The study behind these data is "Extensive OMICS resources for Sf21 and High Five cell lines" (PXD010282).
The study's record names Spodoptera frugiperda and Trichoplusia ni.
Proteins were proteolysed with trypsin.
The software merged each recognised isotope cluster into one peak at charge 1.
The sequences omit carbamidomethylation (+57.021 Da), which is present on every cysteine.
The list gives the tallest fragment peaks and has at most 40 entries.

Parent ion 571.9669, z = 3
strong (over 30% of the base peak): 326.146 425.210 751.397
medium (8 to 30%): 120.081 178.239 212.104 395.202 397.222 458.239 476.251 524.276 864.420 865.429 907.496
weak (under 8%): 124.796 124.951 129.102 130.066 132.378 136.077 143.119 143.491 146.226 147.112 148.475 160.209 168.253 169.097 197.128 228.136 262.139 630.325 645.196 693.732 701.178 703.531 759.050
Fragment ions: y1 at 147.112; y2 at 262.139; y3 at 425.210; y4 at 524.276; y7 at 751.397; y9 at 907.496; b4 at 476.251; b8 at 864.420; y1-H2O at 129.102; b4-H2O at 458.239; internal AP at 169.097; internal GGI at 228.136; F immonium at 120.081; Y immonium at 136.077; b8 iso1 at 865.429
What it could be:
  QIYAPFSGVGGIVYDK [99%]
Precursor error: +0.9 ppm; Cleavages seen: 8 of 15; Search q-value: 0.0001